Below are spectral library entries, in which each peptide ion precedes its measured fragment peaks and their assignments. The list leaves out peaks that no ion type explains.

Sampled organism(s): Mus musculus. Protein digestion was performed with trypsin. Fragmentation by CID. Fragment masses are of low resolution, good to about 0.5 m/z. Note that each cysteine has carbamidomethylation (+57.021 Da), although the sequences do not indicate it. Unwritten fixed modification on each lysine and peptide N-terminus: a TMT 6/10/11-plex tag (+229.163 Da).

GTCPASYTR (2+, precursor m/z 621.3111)
259.1[1154] = a1
388.1[1004] = b2
439.0[504] = y3
526.1[489] = y4
548.1[3599] = b3
549.0[312] = b3+i
597.1[336] = y5
612.3[10000] = precursor-H2O^2
677.1[464] = y6-NH3
688.1[374] = a5
694.1[2910] = y6
716.1[2467] = b5
717.1[355] = b5+i
785.0[1346] = b6-H2O
803.1[3315] = b6
804.1[520] = b6+i
854.0[1555] = y7
948.1[599] = b7-H2O
955.0[840] = y8
966.2[2340] = b7
967.0[455] = b7+i
1049.4[293] = b8-H2O
1067.4[2842] = b8
Match confidence: 0.99